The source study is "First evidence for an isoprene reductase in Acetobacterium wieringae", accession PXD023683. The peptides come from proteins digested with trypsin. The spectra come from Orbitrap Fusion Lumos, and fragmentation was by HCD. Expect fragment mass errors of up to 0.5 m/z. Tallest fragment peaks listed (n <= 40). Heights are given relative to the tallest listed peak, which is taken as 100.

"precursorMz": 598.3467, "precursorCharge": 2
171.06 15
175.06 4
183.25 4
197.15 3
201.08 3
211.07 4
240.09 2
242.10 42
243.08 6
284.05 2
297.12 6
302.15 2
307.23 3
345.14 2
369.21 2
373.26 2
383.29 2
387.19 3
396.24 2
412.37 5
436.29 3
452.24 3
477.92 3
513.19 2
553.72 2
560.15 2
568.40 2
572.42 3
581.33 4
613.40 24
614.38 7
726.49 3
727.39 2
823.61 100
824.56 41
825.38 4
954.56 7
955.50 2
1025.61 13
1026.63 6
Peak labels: 175.06 y(1) +R; 387.19 y(3) +VI; 613.40 y(5) +PE; 307.23 y(5)++; 726.49 y(6) +I; 823.61 y(7) +P; 412.37 y(7)++; 954.56 y(8) +M; 477.92 y(8)++; 1025.61 y(9) +A; 171.06 b(2) +VA; 242.10 b(3) +A; 373.26 b(4) +M; 452.24 b(5)-H2O; 345.14 a(4); 614.38 y(5) isotope; 727.39 y(6) isotope; 824.56 y(7) isotope; 955.50 y(8) isotope; 1026.63 y(9) isotope
ID: VAAMPIPEVIR
Assignment confidence: firm
Molecular formula: C54H94N14O14S
Precursor mass error: -0.5 ppm
Cleavages seen: 7 of 10
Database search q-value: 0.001
Observed mass: 1194.679 Da
Residues the ladder does not order: V1-A2, P7-E8, V9-I10